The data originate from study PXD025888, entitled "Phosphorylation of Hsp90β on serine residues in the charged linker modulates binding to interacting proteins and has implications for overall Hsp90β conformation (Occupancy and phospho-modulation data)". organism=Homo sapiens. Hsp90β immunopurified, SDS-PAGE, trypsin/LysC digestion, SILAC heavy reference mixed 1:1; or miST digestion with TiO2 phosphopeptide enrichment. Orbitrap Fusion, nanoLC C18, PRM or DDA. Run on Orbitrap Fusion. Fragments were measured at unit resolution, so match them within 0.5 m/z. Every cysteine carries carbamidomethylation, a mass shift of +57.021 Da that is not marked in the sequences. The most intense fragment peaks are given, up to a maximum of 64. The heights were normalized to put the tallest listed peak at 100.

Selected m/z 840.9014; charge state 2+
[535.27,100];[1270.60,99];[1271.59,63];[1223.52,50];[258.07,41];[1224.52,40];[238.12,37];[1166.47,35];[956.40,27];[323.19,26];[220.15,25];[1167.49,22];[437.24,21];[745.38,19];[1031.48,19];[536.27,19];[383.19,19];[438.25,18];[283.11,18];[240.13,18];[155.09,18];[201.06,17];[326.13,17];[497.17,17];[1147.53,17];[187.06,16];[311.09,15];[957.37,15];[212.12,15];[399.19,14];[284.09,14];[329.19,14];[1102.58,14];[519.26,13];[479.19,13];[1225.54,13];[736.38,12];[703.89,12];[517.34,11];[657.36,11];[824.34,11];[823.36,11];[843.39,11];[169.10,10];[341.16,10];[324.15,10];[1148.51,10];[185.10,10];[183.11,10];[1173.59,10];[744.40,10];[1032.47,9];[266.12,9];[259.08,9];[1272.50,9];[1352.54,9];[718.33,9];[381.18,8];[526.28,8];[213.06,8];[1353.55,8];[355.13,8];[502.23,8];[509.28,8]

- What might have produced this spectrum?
  EGAAEGPLDPSGYNPAK[Label:13C(6)15N(2)] - 0.99

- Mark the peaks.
  535.27: y10(2+) | 1223.52: y12 | 258.07: b3 | 1224.52: y12 13C | 1166.47: y11 | 956.40: y9 | 323.19: y3 | 1167.49: y11 13C | 437.24: y4 | 240.13: b3-18 | 155.09: y1 | 497.17: b6-18 | 187.06: b2 | 311.09: b4-18 | 957.37: y9 13C | 329.19: b4 | 657.36: y6 | 824.34: y8-17 | 169.10: b2-18 | 744.40: y7 | 1352.54: y13 | 1353.55: y13 13C

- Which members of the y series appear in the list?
  y1, y3, y4, y6, y7, y9, y10, y11, y12 and y13.